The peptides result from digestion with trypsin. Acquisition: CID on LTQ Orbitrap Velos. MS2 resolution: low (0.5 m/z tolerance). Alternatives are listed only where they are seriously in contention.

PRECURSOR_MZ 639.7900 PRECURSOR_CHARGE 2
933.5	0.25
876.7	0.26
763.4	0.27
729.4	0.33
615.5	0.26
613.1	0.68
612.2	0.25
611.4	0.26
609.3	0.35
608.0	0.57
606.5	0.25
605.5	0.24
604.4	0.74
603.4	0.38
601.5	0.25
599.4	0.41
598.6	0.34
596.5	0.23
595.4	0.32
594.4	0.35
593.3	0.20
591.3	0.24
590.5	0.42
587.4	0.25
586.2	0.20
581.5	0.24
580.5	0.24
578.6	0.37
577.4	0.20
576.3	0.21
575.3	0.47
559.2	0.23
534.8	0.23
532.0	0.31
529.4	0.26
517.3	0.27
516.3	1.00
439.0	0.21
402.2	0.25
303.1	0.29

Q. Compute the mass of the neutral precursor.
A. In daltons, 1277.565, from (m/z − 1.00728) × 2.

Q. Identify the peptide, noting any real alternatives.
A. SEEGM[Oxidation]NVNVQR - 99%

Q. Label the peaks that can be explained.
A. 303.1 y2; 402.2 y3; 439.0 y7^2; 516.3 y4; 517.3 y4 13C; 532.0 y9^2; 615.5 y5; 729.4 y6; 763.4 b7; 876.7 y7; 933.5 y8

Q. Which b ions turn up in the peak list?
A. b7.